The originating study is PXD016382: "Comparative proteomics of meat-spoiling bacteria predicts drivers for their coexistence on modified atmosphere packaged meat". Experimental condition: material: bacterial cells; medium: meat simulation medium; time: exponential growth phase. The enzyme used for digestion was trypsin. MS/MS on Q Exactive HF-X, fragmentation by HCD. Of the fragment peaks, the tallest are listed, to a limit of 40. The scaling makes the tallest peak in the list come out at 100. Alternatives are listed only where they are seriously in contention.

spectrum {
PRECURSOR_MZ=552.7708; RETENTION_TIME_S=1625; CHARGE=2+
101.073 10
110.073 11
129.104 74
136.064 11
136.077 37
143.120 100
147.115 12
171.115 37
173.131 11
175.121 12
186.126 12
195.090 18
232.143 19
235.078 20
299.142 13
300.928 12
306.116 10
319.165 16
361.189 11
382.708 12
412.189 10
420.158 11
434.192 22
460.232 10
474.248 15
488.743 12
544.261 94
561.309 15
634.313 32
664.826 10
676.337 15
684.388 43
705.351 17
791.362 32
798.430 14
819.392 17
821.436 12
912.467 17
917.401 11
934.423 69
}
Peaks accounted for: 147.115 y1, 319.165 y3, 434.192 y4, 634.313 y6, 705.351 y7, 819.392 y8, 934.423 y9, 171.115 b2, 129.104 y1-H2O, 917.401 y9-NH3, 143.120 a2, 544.261 parent-NH3++
Possible peptides:
#1 AVDNASIDGDK [99%]
Formula: C44H73N13O20
Monoisotopic mass: 1103.5095 Da
Cleavages seen: 7 of 10
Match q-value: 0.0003
Likely also present: M(+15.99)SANPIANGGR (2+, m/z 552.27): 175.121 y1, 232.143 y2, 235.078 b2, 306.116 b3, 420.158 b4, 474.248 y5, 684.388 y7, 798.430 y8